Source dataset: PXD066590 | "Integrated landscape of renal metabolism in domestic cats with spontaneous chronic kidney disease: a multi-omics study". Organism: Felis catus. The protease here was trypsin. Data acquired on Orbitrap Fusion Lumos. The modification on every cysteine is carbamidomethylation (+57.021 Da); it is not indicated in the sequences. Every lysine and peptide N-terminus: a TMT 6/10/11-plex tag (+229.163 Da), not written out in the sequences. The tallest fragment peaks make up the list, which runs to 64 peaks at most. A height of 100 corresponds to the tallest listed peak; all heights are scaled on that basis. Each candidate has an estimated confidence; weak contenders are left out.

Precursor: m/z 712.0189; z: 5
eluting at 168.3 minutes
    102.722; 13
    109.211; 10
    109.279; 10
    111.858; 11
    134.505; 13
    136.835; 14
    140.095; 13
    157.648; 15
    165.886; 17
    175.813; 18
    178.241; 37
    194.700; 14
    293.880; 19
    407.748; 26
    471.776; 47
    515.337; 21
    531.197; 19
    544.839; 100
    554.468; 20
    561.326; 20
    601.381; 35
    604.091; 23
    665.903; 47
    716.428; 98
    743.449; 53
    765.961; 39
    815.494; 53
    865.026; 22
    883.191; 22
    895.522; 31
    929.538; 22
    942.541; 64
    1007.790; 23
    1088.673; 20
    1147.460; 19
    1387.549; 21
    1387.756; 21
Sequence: TALLDAAGVASLLTTAEVVVTEIPKEEK
P(correct): 0.90
Also possible: none found
PTMs: only the fixed ones
Molecular formula: C151[13C]12H278N33[15N]3O50
Monoisotopic mass: 3555.0631 Da
Precursor mass error: -1.4 ppm
Share of listed intensity explained: 54%
Bond coverage: 11 of 27
Protein match: 60 kDa heat shock protein, mitochondrial (A0ABI7YC12)
Residues whose order the peaks leave open: T1-L3, L4-D5, A6-G8, V9-A16, P24-K28
Matched peaks: 1088.673 [y5+] | 544.839 [y5++] | 601.381 [y6++] | 665.903 [y7++] | 716.428 [y8++] | 765.961 [y9++] | 815.494 [y10++] | 865.026 [y11++] | 929.538 [y12++] | 515.337 [b3+] | 743.449 [b5+] | 942.541 [b8+]